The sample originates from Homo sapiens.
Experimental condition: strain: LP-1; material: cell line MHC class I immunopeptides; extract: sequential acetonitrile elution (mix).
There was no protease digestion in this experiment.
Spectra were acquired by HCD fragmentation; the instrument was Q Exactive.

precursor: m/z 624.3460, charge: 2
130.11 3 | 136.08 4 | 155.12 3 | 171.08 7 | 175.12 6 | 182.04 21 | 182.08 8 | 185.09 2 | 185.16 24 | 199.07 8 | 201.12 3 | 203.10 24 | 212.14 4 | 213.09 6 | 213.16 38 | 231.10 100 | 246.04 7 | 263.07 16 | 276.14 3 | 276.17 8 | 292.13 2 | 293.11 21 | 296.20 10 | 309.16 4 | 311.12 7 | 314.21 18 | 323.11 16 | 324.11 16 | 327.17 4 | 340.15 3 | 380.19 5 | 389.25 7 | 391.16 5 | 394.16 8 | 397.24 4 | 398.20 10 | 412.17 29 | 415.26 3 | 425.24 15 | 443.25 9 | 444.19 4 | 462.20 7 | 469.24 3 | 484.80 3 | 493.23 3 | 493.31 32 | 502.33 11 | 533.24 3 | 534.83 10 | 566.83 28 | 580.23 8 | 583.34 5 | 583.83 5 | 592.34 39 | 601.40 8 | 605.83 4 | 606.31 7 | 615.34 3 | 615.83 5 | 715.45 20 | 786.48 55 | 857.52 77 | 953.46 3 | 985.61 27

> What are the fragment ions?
{"175.12": "y1 +R", "276.17": "y2 +T", "389.25": "y3 +I", "502.33": "y4 +L", "601.40": "y5 +V", "715.45": "y6 +N", "786.48": "y7 +A", "857.52": "y8 +A", "985.61": "y9 +K", "493.31": "y9 2+", "566.83": "y10 2+ +M(ox)", "263.07": "b2 +DM(ox)", "391.16": "b3 +K", "462.20": "b4 +A", "533.24": "b5 +A", "484.80": "y9-NH3 2+", "534.83": "y10-CH4SO 2+", "199.07": "b2-CH4SO", "327.17": "b3-CH4SO", "398.20": "b4-CH4SO", "444.19": "b4-H2O", "469.24": "b5-CH4SO", "592.34": "prec-CH4SO 2+", "615.34": "prec-H2O 2+", "615.83": "prec-NH3 2+"}

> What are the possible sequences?
DM(ox)KAANVLITR
Probability: 0.90
Other candidates: none found

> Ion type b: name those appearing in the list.
b2, b3, b4 and b5.

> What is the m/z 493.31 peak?
mz=493.31; ion=y9 2+; description=the last 9 residues (KAANVLITR), charge 2+

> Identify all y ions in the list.
y1, y2, y3, y4, y5, y6, y7, y8, y9 and y10.